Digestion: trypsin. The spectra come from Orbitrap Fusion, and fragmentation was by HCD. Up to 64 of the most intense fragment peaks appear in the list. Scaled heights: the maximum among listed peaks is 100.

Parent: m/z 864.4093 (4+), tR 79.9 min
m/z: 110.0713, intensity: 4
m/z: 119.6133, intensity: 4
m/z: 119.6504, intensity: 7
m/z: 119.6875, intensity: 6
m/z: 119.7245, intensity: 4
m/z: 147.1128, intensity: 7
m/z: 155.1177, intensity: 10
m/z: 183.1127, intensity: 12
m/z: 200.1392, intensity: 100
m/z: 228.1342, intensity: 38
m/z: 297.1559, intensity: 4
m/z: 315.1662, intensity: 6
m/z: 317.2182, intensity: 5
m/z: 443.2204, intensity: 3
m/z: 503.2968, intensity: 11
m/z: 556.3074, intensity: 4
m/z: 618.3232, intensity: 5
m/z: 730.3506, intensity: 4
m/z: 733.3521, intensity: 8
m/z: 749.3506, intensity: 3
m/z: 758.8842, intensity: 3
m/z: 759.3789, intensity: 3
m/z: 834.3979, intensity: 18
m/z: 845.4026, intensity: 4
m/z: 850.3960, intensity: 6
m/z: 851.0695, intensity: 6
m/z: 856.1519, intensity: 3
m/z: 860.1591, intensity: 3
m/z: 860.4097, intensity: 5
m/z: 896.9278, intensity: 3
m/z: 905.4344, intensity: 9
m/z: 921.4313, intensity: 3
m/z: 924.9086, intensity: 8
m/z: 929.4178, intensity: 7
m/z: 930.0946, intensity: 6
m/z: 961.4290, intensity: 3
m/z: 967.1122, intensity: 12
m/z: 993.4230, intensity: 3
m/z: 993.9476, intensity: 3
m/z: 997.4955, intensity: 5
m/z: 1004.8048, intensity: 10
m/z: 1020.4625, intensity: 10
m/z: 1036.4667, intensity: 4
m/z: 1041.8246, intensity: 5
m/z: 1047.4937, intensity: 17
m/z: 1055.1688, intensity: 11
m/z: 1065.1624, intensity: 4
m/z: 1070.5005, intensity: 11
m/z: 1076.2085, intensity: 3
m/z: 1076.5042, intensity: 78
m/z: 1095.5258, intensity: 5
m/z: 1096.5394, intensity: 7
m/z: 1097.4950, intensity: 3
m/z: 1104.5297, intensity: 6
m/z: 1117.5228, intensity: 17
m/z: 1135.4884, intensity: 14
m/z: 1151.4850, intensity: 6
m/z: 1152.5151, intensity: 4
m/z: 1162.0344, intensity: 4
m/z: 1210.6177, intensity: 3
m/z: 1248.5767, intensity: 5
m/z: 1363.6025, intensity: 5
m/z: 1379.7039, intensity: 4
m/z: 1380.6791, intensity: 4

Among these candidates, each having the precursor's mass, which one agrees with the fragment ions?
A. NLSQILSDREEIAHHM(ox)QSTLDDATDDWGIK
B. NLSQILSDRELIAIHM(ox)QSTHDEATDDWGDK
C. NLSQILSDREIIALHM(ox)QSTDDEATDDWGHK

It's A: NLSQILSDREEIAHHM(ox)QSTLDDATDDWGIK.

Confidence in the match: firm, 99%
Assigned peaks: y1 at 147.11, y3 at 317.22, y4 at 503.30, y5 at 618.32, y6 at 733.35, y7 at 834.40, y8 at 905.43, y9 at 1020.46, y10 at 1135.49, y11 at 1248.58, y16++ at 924.91, y24+++ at 929.42, y25+++ at 967.11, y26+++ at 1004.80, y27+++ at 1047.49, y28+++ at 1076.50, b2 at 228.13, b3 at 315.17, b4 at 443.22, b5 at 556.31, b3-H2O at 297.16, b19-NH3++ at 1095.53, a2 at 200.14, p-NH3++++ at 860.16, imm H at 110.07, p-NH3++++ M+1 at 860.41